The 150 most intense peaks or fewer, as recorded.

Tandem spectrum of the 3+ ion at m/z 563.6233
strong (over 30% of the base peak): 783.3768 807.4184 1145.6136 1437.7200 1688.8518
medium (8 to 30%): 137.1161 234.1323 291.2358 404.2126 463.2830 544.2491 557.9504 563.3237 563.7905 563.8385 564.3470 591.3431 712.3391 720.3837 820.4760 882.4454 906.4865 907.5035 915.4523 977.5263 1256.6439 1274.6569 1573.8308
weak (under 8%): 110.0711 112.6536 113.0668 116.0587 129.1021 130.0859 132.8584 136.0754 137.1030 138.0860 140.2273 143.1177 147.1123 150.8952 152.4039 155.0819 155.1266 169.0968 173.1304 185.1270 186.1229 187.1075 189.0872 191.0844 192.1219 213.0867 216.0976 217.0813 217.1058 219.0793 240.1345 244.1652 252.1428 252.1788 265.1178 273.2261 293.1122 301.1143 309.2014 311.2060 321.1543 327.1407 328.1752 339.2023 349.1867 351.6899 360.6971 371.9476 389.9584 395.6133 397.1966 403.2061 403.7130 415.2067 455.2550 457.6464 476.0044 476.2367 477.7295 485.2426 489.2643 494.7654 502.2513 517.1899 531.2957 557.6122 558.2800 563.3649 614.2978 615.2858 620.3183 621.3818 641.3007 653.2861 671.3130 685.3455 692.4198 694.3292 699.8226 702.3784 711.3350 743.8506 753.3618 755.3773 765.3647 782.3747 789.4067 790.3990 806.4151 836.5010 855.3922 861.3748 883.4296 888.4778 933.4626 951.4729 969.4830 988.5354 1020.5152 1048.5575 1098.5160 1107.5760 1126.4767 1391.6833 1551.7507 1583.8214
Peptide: DK(+8)YEPAAVSEQGDK(+8)K(+8)
Est. probability: 0.99
Mods: a heavy SILAC label on K2, a heavy SILAC label on K14 and a heavy SILAC label on K15
Chemical formula: C53[13C]18H113N13[15N]6O27
Calculated mass: 1687.8479 Da
Precursor error: +0.1 ppm
Share of listed intensity explained: 75%
Bond coverage: 13 of 14
Organism: Homo sapiens
What each peak is: 155.1266 (y1+ +K(+8)), 291.2358 (y2+ +K(+8)), 463.2830 (y4+ +GD), 591.3431 (y5+ +Q), 720.3837 (y6+ +E), 360.6971 (y6++), 807.4184 (y7+ +S), 404.2126 (y7++), 906.4865 (y8+ +V), 977.5263 (y9+ +A), 489.2643 (y9++), 1048.5575 (y10+ +A), 1145.6136 (y11+ +P), 1274.6569 (y12+ +E), 1437.7200 (y13+ +Y), 1573.8308 (y14+ +K(+8)), 252.1428 (b2+ +DK(+8)), 415.2067 (b3+ +Y), 544.2491 (b4+ +E), 641.3007 (b5+ +P), 321.1543 (b5++), 712.3391 (b6+ +A), 783.3768 (b7+ +A), 882.4454 (b8+ +V), 969.4830 (b9+ +S), 485.2426 (b9++), 1098.5160 (b10+ +E), 699.8226 (b13++ +QGD), 137.1161 (y1-H2O+), 273.2261 (y2-H2O+), 702.3784 (y6-H2O+), 351.6899 (y6-H2O++), 789.4067 (y7-H2O+), 790.3990 (y7-NH3+), 888.4778 (y8-H2O+), 1256.6439 (y12-H2O+), 234.1323 (b2-H2O+), 397.1966 (b3-H2O+), 694.3292 (b6-H2O+), 765.3647 (b7-H2O+), 951.4729 (b9-H2O+), 476.2367 (b9-H2O++), 755.3773 (a7+), 557.9504 (parent-NH3+++), 1688.8518 (parent+), 169.0968 (int(PA)), 187.1075 (int(VS)), 189.0872 (int(SE-CO)), 217.0813 (int(SE)), 240.1345 (int(PAA)), 265.1178 (int(YE-CO)), 293.1122 (int(YE)), 301.1143 (int(QGD)), 339.2023 (int(PAAV)), 136.0754 (immonium Y), 558.2800 (parent-NH3+++ isotope), 907.5035 (y8+ isotope)

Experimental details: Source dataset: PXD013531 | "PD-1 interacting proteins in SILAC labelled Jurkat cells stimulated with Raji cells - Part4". This sample is of Homo sapiens origin. Recorded for this sample: strain: Jurkat T cells with heavy-labelled Raji B cells; material: PD-1-OST affinity-purified complexes from cell lysate; extract: Strep-Tactin affinity purification. The digesting enzyme was trypsin. Measurements were performed with Orbitrap Fusion Lumos as the instrument. Multiply charged fragments may be listed at their singly charged m/z, since the data were charge-deconvoluted.